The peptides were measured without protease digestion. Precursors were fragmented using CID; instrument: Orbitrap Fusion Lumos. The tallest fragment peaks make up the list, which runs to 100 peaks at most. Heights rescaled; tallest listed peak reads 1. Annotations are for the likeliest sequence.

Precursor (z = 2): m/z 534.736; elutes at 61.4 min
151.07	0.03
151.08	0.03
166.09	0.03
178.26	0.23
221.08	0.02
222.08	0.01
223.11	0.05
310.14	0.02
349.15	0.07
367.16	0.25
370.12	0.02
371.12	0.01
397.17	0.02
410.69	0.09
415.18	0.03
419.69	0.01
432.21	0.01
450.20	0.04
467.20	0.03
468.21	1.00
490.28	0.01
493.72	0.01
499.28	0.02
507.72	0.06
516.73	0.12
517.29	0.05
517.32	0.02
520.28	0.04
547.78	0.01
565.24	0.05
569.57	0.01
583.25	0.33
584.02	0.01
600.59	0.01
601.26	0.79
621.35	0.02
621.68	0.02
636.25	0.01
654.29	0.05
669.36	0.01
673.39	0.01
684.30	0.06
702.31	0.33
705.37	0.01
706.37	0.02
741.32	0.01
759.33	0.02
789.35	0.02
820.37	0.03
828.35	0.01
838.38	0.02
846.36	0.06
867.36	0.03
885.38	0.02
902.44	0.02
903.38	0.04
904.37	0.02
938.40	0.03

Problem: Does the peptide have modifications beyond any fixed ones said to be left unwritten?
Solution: The answer is no.

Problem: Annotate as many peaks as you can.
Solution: y1 +F (166.09), y2 +G (223.11), y3 +S (310.14), y4 +G (367.16), y5 +T (468.21), y6 +W (654.29), y7 +S (741.32), y8 +P (838.38), b4 (415.18), b5 +W (601.26), b6 +T (702.31), b7 +G (759.33), b8 +S (846.36), b9 +G (903.38), y4-H2O (349.15), y5-H2O (450.20), y8-H2O (820.37), b4-H2O (397.17), b5-H2O (583.25), b6-H2O (684.30), b8-H2O (828.35), b9-H2O (885.38)

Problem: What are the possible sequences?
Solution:
* ETPSWTGSGF (prob. 0.99)

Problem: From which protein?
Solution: Laminin subunit beta-2 (LAMB2, P55268), residues 590 to 599.

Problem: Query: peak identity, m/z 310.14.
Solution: At m/z 310.14 the ion is y3, which denotes the last 3 residues (SGF), charge 1+.